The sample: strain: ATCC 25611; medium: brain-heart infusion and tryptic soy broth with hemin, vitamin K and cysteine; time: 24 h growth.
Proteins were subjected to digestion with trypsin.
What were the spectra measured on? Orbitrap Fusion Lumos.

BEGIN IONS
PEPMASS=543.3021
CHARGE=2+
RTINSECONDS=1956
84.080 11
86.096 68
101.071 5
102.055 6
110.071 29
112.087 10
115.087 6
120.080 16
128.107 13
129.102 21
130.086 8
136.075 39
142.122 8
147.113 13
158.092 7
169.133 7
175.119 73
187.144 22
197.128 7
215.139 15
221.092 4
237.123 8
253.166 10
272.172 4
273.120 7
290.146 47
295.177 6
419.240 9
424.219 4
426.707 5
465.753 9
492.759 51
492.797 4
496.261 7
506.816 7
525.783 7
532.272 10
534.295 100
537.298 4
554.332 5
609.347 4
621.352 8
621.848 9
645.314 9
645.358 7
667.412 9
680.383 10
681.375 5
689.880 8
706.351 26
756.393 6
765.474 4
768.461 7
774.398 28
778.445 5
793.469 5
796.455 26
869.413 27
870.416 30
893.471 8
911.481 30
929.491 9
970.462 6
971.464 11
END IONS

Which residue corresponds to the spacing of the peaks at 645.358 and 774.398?
The spacing comes out at 129.040. That corresponds to glutamate (E), residue mass 129.043.

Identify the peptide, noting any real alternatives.
[Acetyl]-LREIIEDR
ID confidence: good

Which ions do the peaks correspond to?
534.295: precursor-H2O(2+), 175.119: y1, 86.096: immonium L/I, 290.146: y2, 911.481: b7, 774.398: y6, 796.455: b6, 128.107: a1, 112.087: immonium R-NH3, 532.272: y4, 465.753: y7(2+), 667.412: b5, 893.471: b7-H2O, 273.120: y2-NH3, 768.461: a6, 645.358: y5, 158.092: y1-NH3, 295.177: b2-NH3, 102.055: immonium E, 756.393: y6-H2O, 778.445: b6-H2O, 554.332: b4, 424.219: b3-NH3, 537.298: b4-NH3

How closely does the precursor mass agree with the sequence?
The expected m/z is 543.3011, making the error +1.8 ppm.

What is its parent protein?
Glycine--tRNA ligase (glyQS, A0A2G8IB27), residues 495 to 502.

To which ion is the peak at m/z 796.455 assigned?
The ion b6 gives the peak at m/z 796.455; it corresponds to the first 6 residues (LREIIE), charge 1+.

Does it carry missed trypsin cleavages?
The number of missed sites is 1: after R2.